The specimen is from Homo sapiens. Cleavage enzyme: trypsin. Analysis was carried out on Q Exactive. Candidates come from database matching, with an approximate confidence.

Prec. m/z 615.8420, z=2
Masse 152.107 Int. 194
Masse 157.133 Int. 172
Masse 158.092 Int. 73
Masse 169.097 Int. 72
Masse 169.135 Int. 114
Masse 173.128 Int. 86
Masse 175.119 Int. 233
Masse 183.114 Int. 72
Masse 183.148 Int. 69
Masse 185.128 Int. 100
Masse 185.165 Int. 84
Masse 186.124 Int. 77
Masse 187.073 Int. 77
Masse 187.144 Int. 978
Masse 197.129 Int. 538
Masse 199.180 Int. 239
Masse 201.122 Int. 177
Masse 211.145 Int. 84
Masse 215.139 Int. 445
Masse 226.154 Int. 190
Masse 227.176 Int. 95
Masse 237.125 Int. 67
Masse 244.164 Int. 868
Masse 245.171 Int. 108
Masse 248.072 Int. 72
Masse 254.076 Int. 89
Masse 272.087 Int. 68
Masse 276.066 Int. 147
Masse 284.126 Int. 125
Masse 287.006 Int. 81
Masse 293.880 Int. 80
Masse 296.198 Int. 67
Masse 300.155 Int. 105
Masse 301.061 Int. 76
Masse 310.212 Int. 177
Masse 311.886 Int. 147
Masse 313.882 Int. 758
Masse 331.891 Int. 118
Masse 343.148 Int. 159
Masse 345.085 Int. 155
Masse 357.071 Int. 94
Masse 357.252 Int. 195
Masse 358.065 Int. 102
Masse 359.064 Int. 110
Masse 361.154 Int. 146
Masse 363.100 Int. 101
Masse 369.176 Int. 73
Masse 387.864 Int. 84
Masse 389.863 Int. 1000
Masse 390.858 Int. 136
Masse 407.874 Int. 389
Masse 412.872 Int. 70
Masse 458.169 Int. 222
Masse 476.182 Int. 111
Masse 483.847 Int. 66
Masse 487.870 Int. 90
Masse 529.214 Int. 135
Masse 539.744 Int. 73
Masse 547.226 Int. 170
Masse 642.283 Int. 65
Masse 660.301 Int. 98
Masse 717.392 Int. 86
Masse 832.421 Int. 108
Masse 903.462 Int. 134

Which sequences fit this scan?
{"LTLADC(+57.02)SLLPK": "confident"}

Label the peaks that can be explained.
mz,ion
244.164,y2
357.252,y3
717.392,y6
832.421,y7
903.462,y8
215.139,b2
226.154,y2-H2O
197.129,b2-H2O
310.212,b3-H2O
187.144,a2
300.155,internal LAD
361.154,internal C(+57.02)SL
476.182,internal DC(+57.02)SL

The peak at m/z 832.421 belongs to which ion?
You are looking at y7 at m/z 832.421, which corresponds to the last 7 residues (DCSLLPK), charge 1+.